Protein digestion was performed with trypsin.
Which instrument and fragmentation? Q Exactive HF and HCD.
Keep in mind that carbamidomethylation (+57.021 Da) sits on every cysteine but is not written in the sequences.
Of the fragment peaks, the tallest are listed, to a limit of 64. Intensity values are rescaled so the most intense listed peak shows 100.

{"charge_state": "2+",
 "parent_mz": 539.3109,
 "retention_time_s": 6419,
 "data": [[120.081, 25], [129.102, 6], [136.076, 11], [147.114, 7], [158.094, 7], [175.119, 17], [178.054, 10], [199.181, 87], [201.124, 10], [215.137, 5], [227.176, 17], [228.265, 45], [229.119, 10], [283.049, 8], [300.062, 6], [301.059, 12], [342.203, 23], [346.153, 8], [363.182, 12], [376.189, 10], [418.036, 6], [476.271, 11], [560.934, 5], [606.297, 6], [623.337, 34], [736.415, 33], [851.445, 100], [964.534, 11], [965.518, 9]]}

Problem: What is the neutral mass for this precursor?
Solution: By the relation M = (m/z − 1.00728) × 2, M is 1076.607 Da.

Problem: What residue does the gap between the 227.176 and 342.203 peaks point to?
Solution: The difference is 115.027, which corresponds to aspartate (D), residue mass 115.027.

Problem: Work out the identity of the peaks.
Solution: Imm-F 120.081 | y1-NH3 158.094 | y1 175.119 | a2 199.181 | internal ID-CO 201.124 | b2 227.176 | internal ID 229.119 | b3 342.203 | y3-NH3 346.153 | y3 363.182 | internal DIF 376.189 | y4 476.271 | y5 623.337 | y6 736.415 | y7 851.445 | y8 964.534

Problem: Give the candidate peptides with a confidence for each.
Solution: LIDIFLGMR, probability 99%